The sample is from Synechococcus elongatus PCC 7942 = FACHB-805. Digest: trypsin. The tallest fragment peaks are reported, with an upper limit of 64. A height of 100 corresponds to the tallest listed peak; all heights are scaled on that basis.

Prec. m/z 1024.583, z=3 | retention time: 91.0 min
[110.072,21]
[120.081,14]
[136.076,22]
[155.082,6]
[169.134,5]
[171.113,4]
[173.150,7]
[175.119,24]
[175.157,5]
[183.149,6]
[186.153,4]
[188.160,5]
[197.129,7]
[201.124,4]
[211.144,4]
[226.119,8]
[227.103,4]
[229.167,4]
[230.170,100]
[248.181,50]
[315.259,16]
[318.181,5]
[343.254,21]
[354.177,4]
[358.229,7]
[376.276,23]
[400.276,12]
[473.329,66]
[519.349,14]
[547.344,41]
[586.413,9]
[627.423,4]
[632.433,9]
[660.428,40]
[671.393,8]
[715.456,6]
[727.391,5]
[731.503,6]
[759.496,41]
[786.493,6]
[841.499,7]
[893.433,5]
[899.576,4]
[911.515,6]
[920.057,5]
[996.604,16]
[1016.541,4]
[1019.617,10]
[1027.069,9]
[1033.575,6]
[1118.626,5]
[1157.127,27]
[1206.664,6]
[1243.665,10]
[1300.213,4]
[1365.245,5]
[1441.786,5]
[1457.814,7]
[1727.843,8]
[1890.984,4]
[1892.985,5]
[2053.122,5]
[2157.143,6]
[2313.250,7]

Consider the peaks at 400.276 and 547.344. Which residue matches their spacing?
The step is 147.068; phenylalanine (F) has residue mass 147.068 and matches it.

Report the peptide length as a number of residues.
The peptide has 23 residues.

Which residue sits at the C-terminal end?
The residue is lysine (K).

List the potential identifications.
[+229.1629]-LGFIVPYPQQAAMREEILAELPK[+229.1629]
Estimated confidence: 99%
Lower-ranked matches: nothing close

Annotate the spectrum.
- 120.081: F immonium
- 136.076: Y immonium
- 169.134: int. VP-CO
- 183.149: int. LP-CO
- 197.129: int. VP
- 211.144: int. LP
- 226.119: int. PQ
- 230.170: tag ion
- 315.259: a1
- 318.181: int. GFI
- 343.254: b1
- 354.177: int. PQQ
- 358.229: y4++
- 376.276: y1
- 400.276: b2
- 473.329: y2
- 519.349: a3
- 547.344: b3
- 586.413: y3
- 632.433: a4
- 660.428: b4
- 715.456: y4
- 731.503: a5
- 759.496: b5
- 786.493: y5
- 899.576: y6
- 1019.617: b7
- 1027.069: y16++
- 1157.127: y18++
- 1206.664: y19++
- 1243.665: b20++
- 1300.213: b21++
- 1365.245: y22++
- 2053.122: y16
- 2313.250: y18